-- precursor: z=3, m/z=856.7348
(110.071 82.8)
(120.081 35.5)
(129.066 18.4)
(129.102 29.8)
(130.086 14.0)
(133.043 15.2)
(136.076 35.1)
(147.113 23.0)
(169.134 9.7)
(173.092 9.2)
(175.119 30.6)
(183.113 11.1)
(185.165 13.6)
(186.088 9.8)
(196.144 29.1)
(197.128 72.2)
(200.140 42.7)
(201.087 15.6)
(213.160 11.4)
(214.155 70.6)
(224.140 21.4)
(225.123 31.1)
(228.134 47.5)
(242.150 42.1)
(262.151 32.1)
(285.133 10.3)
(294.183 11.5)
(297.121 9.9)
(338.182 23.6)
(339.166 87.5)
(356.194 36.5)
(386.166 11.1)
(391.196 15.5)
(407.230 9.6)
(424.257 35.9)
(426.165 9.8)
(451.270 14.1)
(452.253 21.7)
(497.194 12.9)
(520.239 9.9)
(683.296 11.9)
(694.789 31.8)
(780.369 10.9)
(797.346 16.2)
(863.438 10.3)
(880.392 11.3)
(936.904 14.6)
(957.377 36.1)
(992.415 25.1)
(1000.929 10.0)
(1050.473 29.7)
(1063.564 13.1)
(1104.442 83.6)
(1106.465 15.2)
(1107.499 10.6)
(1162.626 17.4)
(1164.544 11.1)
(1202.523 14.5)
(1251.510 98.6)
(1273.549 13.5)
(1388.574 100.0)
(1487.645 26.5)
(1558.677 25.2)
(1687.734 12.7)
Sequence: QLNIVQNAEAVHFFC[Carbamidomethyl]NYEESR 0.99
Theoretical neutral mass: 2567.1863 Da | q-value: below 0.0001 | Organism: Oryctolagus cuniculus | Precursor neutral mass: 2567.183 Da | Residues the ladder does not order: Q1-L2, N7-A8
Annotated peaks:
y10: 1388.574
y9: 1251.510
b3-NH3: 339.166
y8: 1104.442
immonium H: 110.071
a2: 214.155
internal LN: 228.134
internal LN-CO: 200.140
b2: 242.150
b3: 356.194
y7: 957.377
immonium F: 120.081
immonium Y: 136.076
y2: 262.151
y10^2: 694.789
b2-NH3: 225.123
y1: 175.119
y17^2: 1050.473
y11: 1487.645
y12: 1558.677
y16-NH3^2: 992.415
b3-H2O: 338.182
b4-NH3: 452.253
b2-H2O: 224.140
b11-H2O: 1162.626
y6: 797.346
internal AE: 201.087
y3: 391.196
immonium C(cam): 133.043
y15^2: 936.904
b4-H2O: 451.270
internal IV-CO: 185.165
b10-H2O: 1063.564
y13: 1687.734
y5: 683.296
internal IV: 213.160
internal NAEA: 386.166
internal HF: 285.133
y16^2: 1000.929
y4: 520.239
internal NA: 186.088
internal AE-CO: 173.092

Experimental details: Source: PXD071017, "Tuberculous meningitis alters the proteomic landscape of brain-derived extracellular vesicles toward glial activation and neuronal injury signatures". The sample derives from Oryctolagus cuniculus. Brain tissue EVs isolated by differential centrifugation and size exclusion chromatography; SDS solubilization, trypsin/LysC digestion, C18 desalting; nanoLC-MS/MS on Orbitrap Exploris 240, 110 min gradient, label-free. Recorded for this sample: material: brain-derived extracellular vesicles. Protease used: trypsin. The experiment used Orbitrap Exploris 240 as its mass spectrometer.